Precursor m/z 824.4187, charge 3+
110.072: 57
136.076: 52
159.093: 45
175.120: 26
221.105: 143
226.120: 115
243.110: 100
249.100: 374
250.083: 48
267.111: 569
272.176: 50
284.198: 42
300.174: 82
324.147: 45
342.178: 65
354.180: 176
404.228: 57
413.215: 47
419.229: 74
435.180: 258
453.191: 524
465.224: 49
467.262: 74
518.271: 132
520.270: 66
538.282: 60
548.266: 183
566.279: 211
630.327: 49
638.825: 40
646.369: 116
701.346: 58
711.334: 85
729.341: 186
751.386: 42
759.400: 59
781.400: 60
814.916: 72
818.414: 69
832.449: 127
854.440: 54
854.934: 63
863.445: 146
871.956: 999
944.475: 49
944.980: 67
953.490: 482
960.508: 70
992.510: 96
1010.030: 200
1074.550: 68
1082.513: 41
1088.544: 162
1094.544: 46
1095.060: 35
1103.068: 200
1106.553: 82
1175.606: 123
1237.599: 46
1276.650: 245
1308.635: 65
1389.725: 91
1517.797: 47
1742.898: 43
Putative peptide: EHWLYPQQITTNQWKNGATR
Est. probability: 99%
PTMs: none | Precursor mass error: +8.1 ppm | Intensity explained: 84% | From protein: tRNA wybutosine-synthesizing protein 2 homolog (TRMT12, Q53H54) | Taxon: Homo sapiens | Neutral mass: 2470.234 Da | Order not fixed by the main ion series: P6-Q7, G17-T19
Assigned peaks: 110.072: immonium H, 136.076: immonium Y, 159.093: immonium W, 175.120: y1+, 226.120: internal PQ, 243.110: internal NQ, 249.100: b2-H2O+, 267.111: b2+, 272.176: internal WL-CO, 300.174: internal WL, 324.147: internal HW, 354.180: internal PQQ, 404.228: y4+, 435.180: b3-H2O+, 453.191: b3+, 467.262: internal PQQI, 518.271: y5+, 538.282: a4+, 548.266: b4-H2O+, 566.279: b4+, 638.825: y11++, 646.369: y6+, 701.346: a5+, 711.334: b5-H2O+, 729.341: b5+, 759.400: y13++, 781.400: y19+++, 814.916: y14-NH3++, 818.414: precursor-H2O+++, 832.449: y7+, 863.445: y15-NH3++, 871.956: y15++, 944.475: y16-H2O++, 944.980: y16-NH3++, 953.490: y16++, 960.508: y8+, 1010.030: y17++, 1074.550: y9+, 1082.513: b8+, 1103.068: y18++, 1175.606: y10+, 1276.650: y11+, 1389.725: y12+, 1517.797: y13+, 1742.898: y15+

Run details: Species of origin: Homo sapiens. Digested with trypsin. Fragmentation | HCD.